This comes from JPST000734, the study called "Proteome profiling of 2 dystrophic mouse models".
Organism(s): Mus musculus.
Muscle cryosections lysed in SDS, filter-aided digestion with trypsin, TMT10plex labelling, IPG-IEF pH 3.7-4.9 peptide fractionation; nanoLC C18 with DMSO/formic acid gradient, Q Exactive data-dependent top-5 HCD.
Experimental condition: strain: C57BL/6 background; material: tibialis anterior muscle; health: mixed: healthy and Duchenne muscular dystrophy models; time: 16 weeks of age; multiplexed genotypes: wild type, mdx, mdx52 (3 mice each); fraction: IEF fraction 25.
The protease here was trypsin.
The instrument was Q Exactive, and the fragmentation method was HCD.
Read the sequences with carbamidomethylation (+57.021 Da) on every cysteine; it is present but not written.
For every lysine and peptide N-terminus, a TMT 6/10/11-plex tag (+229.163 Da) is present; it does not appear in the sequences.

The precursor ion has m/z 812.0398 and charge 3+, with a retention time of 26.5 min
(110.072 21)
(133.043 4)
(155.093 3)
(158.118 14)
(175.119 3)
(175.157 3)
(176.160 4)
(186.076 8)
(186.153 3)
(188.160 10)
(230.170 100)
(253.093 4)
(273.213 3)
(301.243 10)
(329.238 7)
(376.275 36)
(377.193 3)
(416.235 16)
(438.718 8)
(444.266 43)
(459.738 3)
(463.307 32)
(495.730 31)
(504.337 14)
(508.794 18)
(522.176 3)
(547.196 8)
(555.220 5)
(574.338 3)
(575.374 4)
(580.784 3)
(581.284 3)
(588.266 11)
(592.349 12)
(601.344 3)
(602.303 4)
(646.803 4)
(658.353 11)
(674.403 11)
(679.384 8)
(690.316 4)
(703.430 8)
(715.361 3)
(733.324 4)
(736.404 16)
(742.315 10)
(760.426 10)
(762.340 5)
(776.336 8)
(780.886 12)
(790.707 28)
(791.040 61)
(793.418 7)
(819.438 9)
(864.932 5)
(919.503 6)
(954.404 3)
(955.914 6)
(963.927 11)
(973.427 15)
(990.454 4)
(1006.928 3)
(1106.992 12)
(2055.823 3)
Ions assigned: Imm-C(cam) 133.043, intact tag 230.170, a1 301.243, b1 329.238, y1 376.275, b2 444.266, y2 463.307, b6++ 495.730, int DCRN[+0.9840] 547.196, y3-H2O 574.338, b8++ 580.784, b8++ 13C 581.284, y3 592.349, y4 679.384, y5 736.404, b12++ 776.336, precursor-CH4SO+++ 790.707, precursor-CH4SO+++ 13C 791.040, y6-CH4SO 819.438, b6-NH3 973.427, b6 990.454
Top candidate: VDCRN[+0.9840]DLGCSGSM[+15.9949]GSESK
Match confidence: 0.95
Mods: deamidation on N5 and oxidation on M13
Error: -0.0 ppm
Neutral mass: 2433.098 Da
Order taken from the database: C3-D6, L7-G8, C9-S12